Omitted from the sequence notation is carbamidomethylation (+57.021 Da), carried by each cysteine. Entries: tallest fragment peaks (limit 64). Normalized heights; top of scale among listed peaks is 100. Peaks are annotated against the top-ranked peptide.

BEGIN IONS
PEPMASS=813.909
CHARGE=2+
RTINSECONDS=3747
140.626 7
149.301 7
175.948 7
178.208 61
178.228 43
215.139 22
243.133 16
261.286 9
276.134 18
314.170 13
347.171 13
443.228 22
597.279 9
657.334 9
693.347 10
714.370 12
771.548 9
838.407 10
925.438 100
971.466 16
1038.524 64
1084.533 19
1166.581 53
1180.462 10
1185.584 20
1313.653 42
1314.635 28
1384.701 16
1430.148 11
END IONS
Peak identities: a2 = 215.14, b2 = 243.13, int. FQ = 276.13, b3 = 314.17, int. AFQ = 347.17, b4-H2O = 443.23, y9(2+) = 657.33, y5 = 838.41, y6 = 925.44, y7 = 1038.52, y8 = 1166.58, y9 = 1313.65, y10 = 1384.70
Proposed peptide: ELAFQISK[+114.0429]EYER
Certainty: 0.99
Runners-up: none
Monoisotopic mass: 1625.8049 Da
Intensity explained: 59%
Cleavages seen: 6 of 11
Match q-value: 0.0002
Precursor neutral mass: 1625.803 Da
Order not fixed by the main ion series: E1-L2, K8-R12

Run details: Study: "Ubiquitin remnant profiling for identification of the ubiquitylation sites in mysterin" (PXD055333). The sample under study is from Homo sapiens. Sample details: strain: HEK293T; material: cells; extract: K-ε-GG ubiquitin remnant peptide enrichment. Enzymatic digestion was performed using trypsin. Spectra were recorded on Orbitrap Fusion Lumos using HCD fragmentation.